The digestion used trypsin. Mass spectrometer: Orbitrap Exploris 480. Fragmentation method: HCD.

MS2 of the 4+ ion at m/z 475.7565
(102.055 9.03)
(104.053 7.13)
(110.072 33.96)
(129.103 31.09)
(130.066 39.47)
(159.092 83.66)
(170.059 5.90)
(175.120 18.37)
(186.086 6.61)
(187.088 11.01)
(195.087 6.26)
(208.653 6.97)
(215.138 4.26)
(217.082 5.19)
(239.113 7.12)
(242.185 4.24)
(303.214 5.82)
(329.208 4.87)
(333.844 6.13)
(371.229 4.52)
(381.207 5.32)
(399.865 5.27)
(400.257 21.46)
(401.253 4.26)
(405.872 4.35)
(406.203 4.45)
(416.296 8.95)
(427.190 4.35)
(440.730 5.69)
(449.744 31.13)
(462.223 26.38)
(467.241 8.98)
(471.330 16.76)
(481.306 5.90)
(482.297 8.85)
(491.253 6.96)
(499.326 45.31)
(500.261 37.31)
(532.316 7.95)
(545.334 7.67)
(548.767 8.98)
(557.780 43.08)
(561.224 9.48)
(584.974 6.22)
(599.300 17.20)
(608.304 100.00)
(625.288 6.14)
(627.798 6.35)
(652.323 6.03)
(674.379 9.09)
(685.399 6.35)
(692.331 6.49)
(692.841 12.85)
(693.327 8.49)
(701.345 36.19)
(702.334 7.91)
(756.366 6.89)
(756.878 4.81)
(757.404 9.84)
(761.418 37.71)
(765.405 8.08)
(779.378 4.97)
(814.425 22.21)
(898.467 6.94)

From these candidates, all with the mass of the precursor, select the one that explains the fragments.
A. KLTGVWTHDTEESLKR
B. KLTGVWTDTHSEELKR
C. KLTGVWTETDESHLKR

Final answer: B, KLTGVWTDTHSEELKR. Count of matched b and y ions: 15 for A, 21 for B and 13 for C.

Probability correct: 0.99
Annotation: 608.304 = y10++ | 159.092 = imm(W) | 499.326 = b5 | 557.780 = y9++ | 761.418 = y6 | 500.261 = y8++ | 701.345 = y11++ | 110.072 = imm(H) | 449.744 = y7++ | 400.257 = b4 | 175.120 = y1 | 599.300 = y10-H2O++ | 471.330 = a5 | 692.841 = y11-NH3++ | 674.379 = y5 | 102.055 = imm(E) | 548.767 = y9-H2O++ | 416.296 = y3 | 482.297 = b5-NH3 | 545.334 = y4 | 239.113 = internal TH | 208.653 = y3++ | 491.253 = y8-H2O++ | 898.467 = y7 | 692.331 = y11-H2O++ | 685.399 = b6 | 333.844 = y8+++ | 481.306 = b5-H2O | 303.214 = y2 | 440.730 = y7-H2O++ | 381.207 = y6++ | 217.082 = internal TD | 779.378 = y13++ | 371.229 = internal ELK | 406.203 = y10+++ iso1 | 405.872 = y10+++ | 215.138 = internal LT | 242.185 = b2